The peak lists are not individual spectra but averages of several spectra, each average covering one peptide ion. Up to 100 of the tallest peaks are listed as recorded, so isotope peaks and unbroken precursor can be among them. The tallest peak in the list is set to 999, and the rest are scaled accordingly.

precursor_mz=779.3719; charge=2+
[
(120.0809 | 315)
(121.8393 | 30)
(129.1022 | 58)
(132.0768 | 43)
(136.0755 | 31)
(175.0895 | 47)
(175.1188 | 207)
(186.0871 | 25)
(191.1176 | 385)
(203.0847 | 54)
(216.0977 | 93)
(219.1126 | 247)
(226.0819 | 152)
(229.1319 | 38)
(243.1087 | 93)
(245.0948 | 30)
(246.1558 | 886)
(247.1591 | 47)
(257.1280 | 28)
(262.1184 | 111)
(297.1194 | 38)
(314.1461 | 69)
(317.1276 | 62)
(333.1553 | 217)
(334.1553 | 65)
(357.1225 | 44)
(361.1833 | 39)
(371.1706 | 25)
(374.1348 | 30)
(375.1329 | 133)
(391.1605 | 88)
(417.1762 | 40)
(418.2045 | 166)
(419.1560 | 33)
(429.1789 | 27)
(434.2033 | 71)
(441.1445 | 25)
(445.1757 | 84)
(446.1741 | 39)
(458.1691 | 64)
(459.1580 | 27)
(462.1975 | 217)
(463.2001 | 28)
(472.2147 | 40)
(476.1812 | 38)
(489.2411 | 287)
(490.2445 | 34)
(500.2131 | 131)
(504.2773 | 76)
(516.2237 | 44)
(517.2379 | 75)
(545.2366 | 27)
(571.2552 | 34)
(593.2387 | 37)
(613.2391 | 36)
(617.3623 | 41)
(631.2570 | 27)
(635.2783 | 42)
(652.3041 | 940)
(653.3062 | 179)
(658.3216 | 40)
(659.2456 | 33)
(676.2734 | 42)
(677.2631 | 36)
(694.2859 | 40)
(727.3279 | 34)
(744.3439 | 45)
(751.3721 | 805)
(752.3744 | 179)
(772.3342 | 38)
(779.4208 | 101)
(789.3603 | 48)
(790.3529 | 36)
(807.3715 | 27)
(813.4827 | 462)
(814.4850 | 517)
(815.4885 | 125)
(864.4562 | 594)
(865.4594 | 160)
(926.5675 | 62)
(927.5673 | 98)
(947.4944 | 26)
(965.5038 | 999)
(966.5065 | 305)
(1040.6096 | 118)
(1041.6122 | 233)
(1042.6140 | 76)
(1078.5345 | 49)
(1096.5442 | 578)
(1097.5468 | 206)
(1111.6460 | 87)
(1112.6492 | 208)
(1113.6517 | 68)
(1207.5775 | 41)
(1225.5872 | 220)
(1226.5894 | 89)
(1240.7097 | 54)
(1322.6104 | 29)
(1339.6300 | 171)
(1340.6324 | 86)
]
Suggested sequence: AFNEMTLVYAGDAR, confident, 99%
Elemental formula: C68H104N18O22S; Share of listed intensity explained: 71%; Backbone bonds with an ion: 12 of 13
Fragment ions:
- 175.1188: y1
- 246.1558: y2
- 361.1833: y3
- 418.2045: y4
- 489.2411: y5
- 652.3041: y6
- 751.3721: y7
- 864.4562: y8
- 965.5038: y9
- 1096.5442: y10
- 1225.5872: y11
- 1339.6300: y12
- 219.1126: b2
- 333.1553: b3
- 462.1975: b4
- 593.2387: b5
- 694.2859: b6
- 807.3715: b7
- 229.1319: y2-NH3
- 472.2147: y5-NH3
- 635.2783: y6-NH3
- 947.4944: y9-H2O
- 1078.5345: y10-H2O
- 1207.5775: y11-H2O
- 1322.6104: y12-NH3
- 445.1757: b4-NH3
- 676.2734: b6-H2O
- 677.2631: b6-NH3
- 789.3603: b7-H2O
- 191.1176: a2
- 434.2033: a4
- 262.1184: internal-FN
- 357.1225: internal-NEM-H2O
- 375.1329: internal-NEM
- 391.1605: internal-FNE
- 476.1812: internal-NEMT
- 120.0809: F immonium
- 136.0755: Y immonium
- 247.1591: y2 iso1
- 334.1553: b3 iso1
- 446.1741: b4-NH3 iso1
- 463.2001: b4 iso1
- 490.2445: y5 iso1
- 653.3062: y6 iso1
- 752.3744: y7 iso1
- 790.3529: b7-H2O iso1
- 865.4594: y8 iso1
- 966.5065: y9 iso1
- 1097.5468: y10 iso1
- 1226.5894: y11 iso1
- 1340.6324: y12 iso1

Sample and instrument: Species of origin: Escherichia coli. Fragmentation method: HCD.